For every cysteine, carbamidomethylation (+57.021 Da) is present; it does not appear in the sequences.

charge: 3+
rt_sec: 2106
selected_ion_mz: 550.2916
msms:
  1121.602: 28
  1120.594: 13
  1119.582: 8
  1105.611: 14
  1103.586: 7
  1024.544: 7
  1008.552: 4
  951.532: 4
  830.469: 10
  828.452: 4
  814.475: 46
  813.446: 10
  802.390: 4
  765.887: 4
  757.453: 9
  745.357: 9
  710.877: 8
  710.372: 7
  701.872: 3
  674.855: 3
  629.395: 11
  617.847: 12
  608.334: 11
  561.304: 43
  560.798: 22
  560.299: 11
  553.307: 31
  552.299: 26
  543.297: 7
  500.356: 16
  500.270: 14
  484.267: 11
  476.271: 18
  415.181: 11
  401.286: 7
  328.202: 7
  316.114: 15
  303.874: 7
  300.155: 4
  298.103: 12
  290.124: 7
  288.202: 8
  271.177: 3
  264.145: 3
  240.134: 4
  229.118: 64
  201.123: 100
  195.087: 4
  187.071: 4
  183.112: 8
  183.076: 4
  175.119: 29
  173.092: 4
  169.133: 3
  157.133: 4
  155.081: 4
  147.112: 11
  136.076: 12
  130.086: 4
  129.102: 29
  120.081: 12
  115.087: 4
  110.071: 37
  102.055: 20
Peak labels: [(175.119, "y1 +R"), (288.202, "y2 +I"), (401.286, "y3 +L"), (500.356, "y4 +V"), (629.395, "y5 +E"), (757.453, "y6 +Q"), (814.475, "y7 +G"), (951.532, "y8 +H"), (476.271, "y8++"), (1008.552, "y9 +G"), (1121.602, "y10 +P[Oxidation]"), (561.304, "y10++"), (617.847, "y11++ +I"), (710.877, "y13++ +AD"), (229.118, "b2 +VE"), (300.155, "b3 +A"), (415.181, "b4 +D"), (271.177, "y2-NH3"), (1103.586, "y10-H2O"), (552.299, "y10-H2O++"), (701.872, "y13-H2O++"), (201.123, "a2"), (187.071, "AD internal"), (195.087, "GH internal"), (298.103, "EAD-H2O internal"), (316.114, "EAD internal"), (102.055, "immonium E"), (110.071, "immonium H")]
Assignment: VEADIP[Oxidation]GHGQEVLIR 75%

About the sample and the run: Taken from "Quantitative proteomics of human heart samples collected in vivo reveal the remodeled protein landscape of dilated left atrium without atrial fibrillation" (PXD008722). The sample was taken from Homo sapiens. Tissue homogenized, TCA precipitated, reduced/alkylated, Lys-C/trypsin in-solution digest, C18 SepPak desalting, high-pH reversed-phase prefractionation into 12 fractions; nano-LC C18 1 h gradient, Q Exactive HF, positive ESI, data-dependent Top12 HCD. The sample: material: right atrium biopsy; clinical group: mitral valve regurgitation; fraction: 2. Digestion: trypsin. The fragments were produced by HCD.